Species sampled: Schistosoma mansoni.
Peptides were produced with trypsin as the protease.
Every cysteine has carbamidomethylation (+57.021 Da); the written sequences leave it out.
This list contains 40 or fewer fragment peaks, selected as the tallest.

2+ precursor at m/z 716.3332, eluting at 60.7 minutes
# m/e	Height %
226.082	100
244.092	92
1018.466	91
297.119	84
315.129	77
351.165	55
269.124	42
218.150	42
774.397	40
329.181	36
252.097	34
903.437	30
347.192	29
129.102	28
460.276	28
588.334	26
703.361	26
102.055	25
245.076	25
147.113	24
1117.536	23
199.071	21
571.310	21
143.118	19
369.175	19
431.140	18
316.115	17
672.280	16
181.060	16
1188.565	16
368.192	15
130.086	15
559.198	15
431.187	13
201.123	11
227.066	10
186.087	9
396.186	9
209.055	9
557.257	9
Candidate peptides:
- ENAVDEADQLEAK: 99%
PTMs: none
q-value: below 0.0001
Measured neutral mass: 1430.652 Da
Explained peaks:
y1 147.11
y2 218.15
y3 347.19
y4 460.28
y5 588.33
y6 703.36
y7 774.40
y8 903.44
y9 1018.47
y10 1117.54
y11 1188.57
b2 244.09
b3 315.13
y1-H2O 129.10
y1-NH3 130.09
y2-NH3 201.12
y3-H2O 329.18
y5-NH3 571.31
b2-H2O 226.08
b2-NH3 227.07
b3-H2O 297.12
b4-H2O 396.19
a1 102.06
int. NA 186.09
int. DE 245.08
int. DEA 316.12
int. DEAD 431.14